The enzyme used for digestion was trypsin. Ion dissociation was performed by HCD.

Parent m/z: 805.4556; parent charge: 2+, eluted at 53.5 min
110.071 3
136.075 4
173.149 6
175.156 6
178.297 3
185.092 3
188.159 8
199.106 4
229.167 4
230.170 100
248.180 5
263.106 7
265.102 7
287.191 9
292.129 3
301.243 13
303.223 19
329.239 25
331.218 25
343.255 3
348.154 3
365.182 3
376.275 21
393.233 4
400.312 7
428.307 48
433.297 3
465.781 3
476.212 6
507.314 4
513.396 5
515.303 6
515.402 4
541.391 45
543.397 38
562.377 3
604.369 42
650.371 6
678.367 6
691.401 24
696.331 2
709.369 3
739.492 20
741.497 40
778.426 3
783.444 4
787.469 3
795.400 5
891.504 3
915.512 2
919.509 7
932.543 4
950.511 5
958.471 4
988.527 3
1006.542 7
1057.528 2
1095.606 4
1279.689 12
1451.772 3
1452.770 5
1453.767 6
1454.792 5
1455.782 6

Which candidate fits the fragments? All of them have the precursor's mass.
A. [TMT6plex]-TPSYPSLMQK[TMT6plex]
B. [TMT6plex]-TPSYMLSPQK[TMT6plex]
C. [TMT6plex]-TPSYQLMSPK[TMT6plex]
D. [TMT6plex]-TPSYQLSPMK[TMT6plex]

D = [TMT6plex]-TPSYQLSPMK[TMT6plex]. Matching the b and y ions to the spectrum gives 7 for A, 7 for B, 9 for C and 12 for D.

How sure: very strong, 99%
Annotated peaks:
* 136.075 = imm Y
* 230.170 = cleaved tag
* 303.223 = a1
* 331.218 = b1
* 348.154 = internal PSY
* 376.275 = y1
* 476.212 = internal PSYQ
* 507.314 = y2
* 515.303 = b3
* 604.369 = y3
* 650.371 = a4
* 678.367 = b4
* 691.401 = y4
* 915.512 = y6-NH3
* 919.509 = b6
* 932.543 = y6
* 988.527 = b7-H2O
* 1006.542 = b7
* 1095.606 = y7
* 1279.689 = y9